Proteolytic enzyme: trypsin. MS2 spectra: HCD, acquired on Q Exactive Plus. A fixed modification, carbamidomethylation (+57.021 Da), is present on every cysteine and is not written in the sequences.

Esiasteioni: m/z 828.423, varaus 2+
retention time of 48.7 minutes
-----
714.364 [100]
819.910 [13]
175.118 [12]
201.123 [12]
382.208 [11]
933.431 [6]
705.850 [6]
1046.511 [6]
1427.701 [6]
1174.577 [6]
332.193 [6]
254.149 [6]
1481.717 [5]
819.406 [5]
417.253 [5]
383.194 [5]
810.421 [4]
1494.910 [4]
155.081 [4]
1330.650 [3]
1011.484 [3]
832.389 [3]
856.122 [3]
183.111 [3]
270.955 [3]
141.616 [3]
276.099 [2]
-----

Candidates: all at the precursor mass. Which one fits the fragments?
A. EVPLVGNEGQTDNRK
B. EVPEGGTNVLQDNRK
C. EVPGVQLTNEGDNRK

(C)
b and y ions matched in the spectrum: 4 for A, 4 for B and 9 for C.

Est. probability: 99%
Annotated peaks:
ion	m/z
internal-PG	155.081
a2	201.123
internal-VPG	254.149
internal-PGVQ	382.208
b4	383.194
y3	417.253
y13-NH3^2+	705.850
y13^2+	714.364
p-H2O^2+	819.406
p-NH3^2+	819.910
y7	832.389
y8	933.431
y9	1046.511
y10	1174.577
y12	1330.650
y13	1427.701